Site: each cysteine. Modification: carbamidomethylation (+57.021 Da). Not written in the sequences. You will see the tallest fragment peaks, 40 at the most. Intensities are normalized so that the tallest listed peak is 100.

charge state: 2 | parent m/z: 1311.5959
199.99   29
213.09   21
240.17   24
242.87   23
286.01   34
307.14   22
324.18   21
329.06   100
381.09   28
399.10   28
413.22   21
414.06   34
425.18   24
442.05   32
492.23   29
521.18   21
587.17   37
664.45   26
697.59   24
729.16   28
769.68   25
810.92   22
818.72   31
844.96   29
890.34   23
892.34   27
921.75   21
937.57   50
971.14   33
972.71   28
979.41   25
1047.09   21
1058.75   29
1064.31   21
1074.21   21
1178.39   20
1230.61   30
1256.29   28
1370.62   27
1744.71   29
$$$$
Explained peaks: y5 (587.17), y7 +AA (729.16), y8 +Y (892.34), b2 +AQ (199.99), b3 +E (329.06), b4 +I (442.05), b9 (1064.31), b4-NH3 (425.18), a4 (414.06)
Ranking:
#1 AQEIYIVCSGEMM[+15.9949]AMYAANNIAR (possible)
#2 AQEIYIVCSGEM[+15.9949]MAMYAANNIAR (unlikely)
#3 AQEIYIVCSGEMMAM[+15.9949]YAANNIAR (unlikely)
The fragments leave the site open.
From protein: Nitrogenase iron protein (nifH, O34106) | Position in protein: 143-165 | Measured neutral mass: 2621.177 Da

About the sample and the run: The sample originates from Trichodesmium erythraeum IMS101. Recorded for this sample: strain: IMS101. The digestion used trypsin. The experiment used Orbitrap Fusion as its mass spectrometer. Low-resolution MS/MS; allow 0.5 m/z on fragment masses.